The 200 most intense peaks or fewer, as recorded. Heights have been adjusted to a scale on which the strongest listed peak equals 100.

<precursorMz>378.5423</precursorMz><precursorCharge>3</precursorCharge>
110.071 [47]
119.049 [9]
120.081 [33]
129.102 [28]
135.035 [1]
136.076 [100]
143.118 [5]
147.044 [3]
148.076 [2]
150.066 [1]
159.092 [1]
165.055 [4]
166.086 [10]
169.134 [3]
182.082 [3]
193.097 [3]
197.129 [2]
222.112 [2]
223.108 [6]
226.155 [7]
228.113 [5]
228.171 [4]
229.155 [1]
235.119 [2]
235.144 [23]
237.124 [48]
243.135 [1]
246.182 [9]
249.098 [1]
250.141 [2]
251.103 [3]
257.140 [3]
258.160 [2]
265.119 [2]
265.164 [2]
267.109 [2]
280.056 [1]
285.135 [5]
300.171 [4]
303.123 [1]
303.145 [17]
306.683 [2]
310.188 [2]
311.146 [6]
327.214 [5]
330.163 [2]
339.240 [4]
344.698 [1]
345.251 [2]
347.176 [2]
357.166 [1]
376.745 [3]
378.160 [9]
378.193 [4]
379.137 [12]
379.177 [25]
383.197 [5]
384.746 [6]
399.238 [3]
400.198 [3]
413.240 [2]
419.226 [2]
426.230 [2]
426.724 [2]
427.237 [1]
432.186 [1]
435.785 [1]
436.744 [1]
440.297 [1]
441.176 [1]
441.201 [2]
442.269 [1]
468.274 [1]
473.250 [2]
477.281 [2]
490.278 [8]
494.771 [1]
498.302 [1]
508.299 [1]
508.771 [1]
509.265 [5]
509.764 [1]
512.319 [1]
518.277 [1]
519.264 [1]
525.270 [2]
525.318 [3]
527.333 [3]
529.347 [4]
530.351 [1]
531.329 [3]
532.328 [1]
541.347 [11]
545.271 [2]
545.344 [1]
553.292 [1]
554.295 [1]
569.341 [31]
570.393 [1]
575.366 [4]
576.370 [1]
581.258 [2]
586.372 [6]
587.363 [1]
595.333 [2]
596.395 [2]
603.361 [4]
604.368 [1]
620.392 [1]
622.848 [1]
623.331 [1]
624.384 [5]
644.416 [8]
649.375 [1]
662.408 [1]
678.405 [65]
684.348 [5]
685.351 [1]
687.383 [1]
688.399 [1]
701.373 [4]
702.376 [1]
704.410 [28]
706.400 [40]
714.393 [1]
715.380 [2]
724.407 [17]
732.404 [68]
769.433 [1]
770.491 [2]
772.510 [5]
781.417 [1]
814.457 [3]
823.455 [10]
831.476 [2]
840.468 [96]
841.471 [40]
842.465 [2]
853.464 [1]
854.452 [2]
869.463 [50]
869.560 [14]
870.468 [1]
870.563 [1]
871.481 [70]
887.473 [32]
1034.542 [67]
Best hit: VYGIRLEHF [0.99]
Mods: none; Calculated monoisotopic mass: 1132.6029 Da; Mass error: +1.9 ppm; Order not shown by the fragments: none
Interpreted peaks: 136.08 (Y immonium) | 871.48 (y7) | 1034.54 (y8) | 110.07 (H immonium) | 120.08 (F immonium) | 235.14 (a2) | 303.15 (y2) | 166.09 (y1) | 490.28 (internal YGIR) | 327.21 (internal GIR) | 509.27 (y8-NH3++) | 684.35 (y5-NH3) | 285.14 (y2-H2O) | 701.37 (y5) | 814.46 (y6) | 399.24 (internal RLE) | 545.27 (y4) | 148.08 (y1-H2O) | 831.48 (b7) | 854.45 (y7-NH3) | 508.77 (y8-H2O++) | 440.30 (internal GIRL) | 509.76 (y8-NH3++ M+1) | 432.19 (y3) | 853.46 (y7-H2O) | 512.32 (internal IRLE) | 702.38 (y5 M+1) | 685.35 (y5-NH3 M+1)

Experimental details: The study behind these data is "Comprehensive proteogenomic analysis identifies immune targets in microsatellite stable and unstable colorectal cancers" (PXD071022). Derived from Homo sapiens. Sample details: material: primary tumor tissue (large intestine); clinical group: colorectal adenocarcinoma; extract: HLA class I peptides (W6/32 immunoprecipitation). The peptides under study were measured in the absence of a protease digestion step. The instrument in this experiment was Orbitrap Ascend.